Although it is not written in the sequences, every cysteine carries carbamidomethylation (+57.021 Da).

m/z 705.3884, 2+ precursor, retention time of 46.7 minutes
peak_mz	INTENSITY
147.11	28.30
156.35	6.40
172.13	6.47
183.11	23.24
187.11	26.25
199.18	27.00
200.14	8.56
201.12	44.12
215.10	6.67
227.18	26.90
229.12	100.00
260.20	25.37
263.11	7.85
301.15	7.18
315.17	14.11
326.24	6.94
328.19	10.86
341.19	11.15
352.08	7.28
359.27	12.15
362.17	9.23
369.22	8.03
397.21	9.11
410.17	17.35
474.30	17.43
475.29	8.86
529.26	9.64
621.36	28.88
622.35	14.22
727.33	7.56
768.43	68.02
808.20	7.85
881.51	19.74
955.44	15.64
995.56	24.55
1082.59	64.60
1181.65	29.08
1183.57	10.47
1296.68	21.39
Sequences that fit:
- IDVSNLFFDVLK, probability 99%
Explained intensity: 75% | Bonds covered: 11 of 11 | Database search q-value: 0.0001 | Order taken from the database: none
Fragment assignments: 147.11 y_1; 187.11 int VS; 201.12 a_2; 215.10 int DV; 229.12 b_2; 260.20 y_2; 263.11 int FD; 301.15 int VSN; 315.17 int SNL; 328.19 b_3; 359.27 y_3; 362.17 int FDV; 397.21 b_4-H2O; 410.17 int FFD; 474.30 y_4; 529.26 b_5; 621.36 y_5; 768.43 y_6; 881.51 y_7; 995.56 y_8; 1082.59 y_9; 1181.65 y_10; 1296.68 y_11

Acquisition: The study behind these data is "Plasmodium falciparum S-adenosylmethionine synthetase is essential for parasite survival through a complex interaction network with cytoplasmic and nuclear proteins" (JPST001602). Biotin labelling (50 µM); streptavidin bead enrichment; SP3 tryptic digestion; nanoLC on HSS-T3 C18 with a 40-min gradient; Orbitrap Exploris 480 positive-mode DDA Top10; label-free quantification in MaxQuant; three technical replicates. Experimental condition: organism: Plasmodium falciparum; strain: NF54; extract: streptavidin pull-down of biotinylated proteins; method: nanoLC-MS/MS Orbitrap Exploris 480 DDA positive mode. Protease for the digest: trypsin. Fragmented by HCD.